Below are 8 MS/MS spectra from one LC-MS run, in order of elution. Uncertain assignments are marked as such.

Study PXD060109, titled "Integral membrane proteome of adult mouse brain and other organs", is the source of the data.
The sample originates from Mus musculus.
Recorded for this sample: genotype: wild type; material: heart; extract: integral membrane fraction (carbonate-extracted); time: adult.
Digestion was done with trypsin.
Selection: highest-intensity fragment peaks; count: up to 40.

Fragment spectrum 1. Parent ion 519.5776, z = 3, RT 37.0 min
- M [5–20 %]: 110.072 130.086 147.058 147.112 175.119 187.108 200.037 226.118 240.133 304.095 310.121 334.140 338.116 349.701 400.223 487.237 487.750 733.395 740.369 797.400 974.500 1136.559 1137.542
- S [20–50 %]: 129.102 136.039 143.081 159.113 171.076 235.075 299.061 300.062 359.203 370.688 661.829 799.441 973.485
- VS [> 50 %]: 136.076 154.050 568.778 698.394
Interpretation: SM(ox)SVYC(pam)TPNKPSR
Probability correct: 90%
Modified residues: oxidation on M2 and propionamide on C6 | Chemical formula: C64H105N19O22S2 | Error: -0.9 ppm | Explained intensity: 55% | Species: Mus musculus
Ion assignments: 175.12 y1 | 359.20 y3 | 698.39 y6 | 349.70 y6(2+) | 799.44 y7 | 400.22 y7(2+) | 973.49 y8 | 1136.56 y9 | 568.78 y9(2+) | 661.83 y11(2+) | 235.08 b2 | 171.08 b2-64 | 304.10 b3-18 | 159.11 int SV-28 | 187.11 int SV | 310.12 int YC(pam)-28 | 338.12 int YC(pam) | 136.08 immonium Y

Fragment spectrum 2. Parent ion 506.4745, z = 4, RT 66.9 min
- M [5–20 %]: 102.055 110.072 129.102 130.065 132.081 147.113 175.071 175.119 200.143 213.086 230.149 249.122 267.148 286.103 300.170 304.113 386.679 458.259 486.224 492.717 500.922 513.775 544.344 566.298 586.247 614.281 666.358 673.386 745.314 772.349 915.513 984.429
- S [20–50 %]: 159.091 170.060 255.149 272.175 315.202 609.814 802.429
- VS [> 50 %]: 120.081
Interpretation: FFESYHEVPDGTQC(pam)HR
Probability correct: 40%
Ion assignments: 175.12 y1 | 486.22 y3 | 614.28 y4 | 772.35 y6 | 386.68 y6(2+) | 984.43 y8 | 492.72 y8(2+) | 267.15 a2 | 102.06 immonium E | 110.07 immonium H | 120.08 immonium F

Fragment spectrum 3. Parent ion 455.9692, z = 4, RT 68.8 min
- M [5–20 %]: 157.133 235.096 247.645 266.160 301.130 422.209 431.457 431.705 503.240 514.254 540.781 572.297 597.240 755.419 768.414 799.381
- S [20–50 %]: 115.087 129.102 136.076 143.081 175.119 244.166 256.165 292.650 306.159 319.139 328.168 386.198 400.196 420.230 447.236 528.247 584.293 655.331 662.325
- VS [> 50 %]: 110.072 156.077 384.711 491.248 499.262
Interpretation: NRLDYHIS(fo)VQNM(ox)MR
Probability correct: 35%
Ion assignments: 175.12 y1 | 306.16 y2 | 499.26 b4 | 662.33 b5 | 799.38 b6 | 400.20 b6(2+) | 514.25 b8(2+) | 503.24 y4-64 | 110.07 immonium H | 136.08 immonium Y

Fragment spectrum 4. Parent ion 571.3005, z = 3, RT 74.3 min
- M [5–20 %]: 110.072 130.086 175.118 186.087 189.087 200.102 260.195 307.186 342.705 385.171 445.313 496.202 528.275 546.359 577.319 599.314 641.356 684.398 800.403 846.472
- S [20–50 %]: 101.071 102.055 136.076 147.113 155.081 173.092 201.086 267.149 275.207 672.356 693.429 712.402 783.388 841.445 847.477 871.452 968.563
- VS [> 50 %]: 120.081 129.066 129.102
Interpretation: IERELAEAQDD(-h2o)SILK
Probability correct: 35%
Runners-up: IERELAEAQD(-h2o)DSILK, probability 35%; IERELAEAQDDS(-h2o)ILK, probability 15%
The doubt is over which residue is modified.
Species: Mus musculus
Ion assignments for the leading candidate: 147.11 y1 | 260.20 y2 | 672.36 y6 | 800.40 y7 | 871.45 y8 | 528.28 b4 | 641.36 b5 | 712.40 b6 | 841.45 b7 | 783.39 b14(2+) | 129.10 y1-18 | 130.09 y1-17 | 684.40 a6 | 101.07 immonium Q | 102.06 immonium E

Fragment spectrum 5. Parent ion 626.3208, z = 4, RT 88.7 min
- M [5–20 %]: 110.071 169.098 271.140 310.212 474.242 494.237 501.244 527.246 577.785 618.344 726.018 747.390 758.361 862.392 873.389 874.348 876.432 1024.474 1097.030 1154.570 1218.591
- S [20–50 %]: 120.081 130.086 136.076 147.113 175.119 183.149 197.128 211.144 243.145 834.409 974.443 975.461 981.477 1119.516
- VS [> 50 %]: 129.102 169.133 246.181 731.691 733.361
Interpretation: IPVPEDK(cam)YTALVDQEEKEDVK
Probability correct: 35%
Ion assignments: 147.11 y1 | 246.18 y2 | 618.34 y5 | 747.39 y6 | 876.43 y7 | 1119.52 y9 | 1218.59 y10 | 1097.03 y18(2+) | 731.69 y18(3+) | 211.14 b2 | 310.21 b3 | 129.10 y1-18 | 130.09 y1-17 | 494.24 y8-17(2+) | 975.46 y16-17(2+) | 1154.57 b10-17 | 577.79 b10-17(2+) | 183.15 a2 | 169.13 int PV-28 | 197.13 int PV | 527.25 int PEDK(cam) | 136.08 immonium Y

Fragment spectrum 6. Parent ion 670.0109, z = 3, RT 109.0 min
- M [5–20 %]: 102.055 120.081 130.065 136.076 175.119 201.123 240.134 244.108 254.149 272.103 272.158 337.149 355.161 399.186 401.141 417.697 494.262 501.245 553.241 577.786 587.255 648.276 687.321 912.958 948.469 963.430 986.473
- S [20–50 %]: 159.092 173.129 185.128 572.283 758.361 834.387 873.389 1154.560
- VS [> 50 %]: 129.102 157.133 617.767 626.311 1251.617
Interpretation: LASLSEK(fo)PPAIDWAYYR
Probability correct: 55%
Runners-up: LASLS(fo)EKPPAIDWAYYR, probability 35%
The doubt is over which residue is modified.
Species: Mus musculus
Ion assignments for the leading candidate: 175.12 y1 | 501.25 y3 | 572.28 y4 | 758.36 y5 | 873.39 y6 | 986.47 y7 | 1154.56 y9 | 577.79 y9(2+) | 1251.62 y10 | 626.31 y10(2+) | 185.13 b2 | 272.16 b3 | 254.15 b3-18 | 157.13 a2 | 173.13 int SL-28 | 201.12 int SL | 494.26 int PPAID | 102.06 immonium E | 136.08 immonium Y | 159.09 immonium W

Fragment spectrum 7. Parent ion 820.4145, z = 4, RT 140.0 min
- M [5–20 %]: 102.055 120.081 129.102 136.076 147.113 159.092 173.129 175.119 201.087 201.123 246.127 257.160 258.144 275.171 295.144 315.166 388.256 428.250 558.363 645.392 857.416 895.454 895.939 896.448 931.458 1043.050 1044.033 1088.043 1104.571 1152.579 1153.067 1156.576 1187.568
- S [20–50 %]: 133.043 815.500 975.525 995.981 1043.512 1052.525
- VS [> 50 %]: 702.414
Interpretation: KPNQPYEWIS(fo)YKEVAELAEC(cam)IGSGLIQK
Probability correct: 85%
Modified residues: formylation on S10 and carbamidomethylation on C20 | Chemical formula: C148H228N36O46S | Error: -1.2 ppm | Explained intensity: 78% | Species: Mus musculus
Ion assignments: 147.11 y1 | 275.17 y2 | 388.26 y3 | 558.36 y5 | 645.39 y6 | 702.41 y7 | 815.50 y8 | 975.53 y9 | 1104.57 y10 | 857.42 b7 | 1156.58 b9 | 895.94 b14(2+) | 931.46 b15(2+) | 995.98 b16(2+) | 1052.53 b17(2+) | 1088.04 b18(2+) | 129.10 y1-18 | 257.16 y2-18 | 258.14 y2-17 | 201.09 int AE | 315.17 int IGSG | 428.25 int KEVA | 102.06 immonium E | 133.04 immonium C(cam) | 136.08 immonium Y | 159.09 immonium W | 896.45 b14(2+)+i

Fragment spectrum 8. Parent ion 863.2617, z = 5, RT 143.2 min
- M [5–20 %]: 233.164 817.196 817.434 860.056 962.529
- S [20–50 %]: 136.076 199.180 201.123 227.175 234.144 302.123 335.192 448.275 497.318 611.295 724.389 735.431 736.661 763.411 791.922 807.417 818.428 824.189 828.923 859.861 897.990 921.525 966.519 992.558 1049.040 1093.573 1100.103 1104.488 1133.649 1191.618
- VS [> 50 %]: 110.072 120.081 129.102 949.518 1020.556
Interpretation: LLSHC(cam)LLVTLASHHPADFTPAVHASLDKFLASVS(fo)TVLTSK
Probability correct: 15%
Runners-up: LLSHC(cam)LLVTLASHHPADFTPAVHASLDKFLASVST(fo)VLTSK, probability 10%; LLSHC(cam)LLVTLASHHPADFTPAVHASLDKFLAS(fo)VSTVLTSK, probability 5%; LLSHC(cam)LLVTLASHHPADFTPAVHASLDKFIAS(fo)VSTVLTSK, probability 5%
Ion assignments for the leading candidate: 234.14 y2 | 335.19 y3 | 448.28 y4 | 763.41 y7 | 949.52 y9 | 1020.56 y10 | 1133.65 y11 | 897.99 y17(2+) | 966.52 y18(2+) | 1100.10 y21(2+) | 227.18 b2 | 611.30 b5 | 791.92 b14(2+) | 129.10 y1-18 | 199.18 a2 | 859.86 precursor-17(5+) | 201.12 int LS | 110.07 immonium H | 120.08 immonium F | 860.06 precursor-17(5+)+i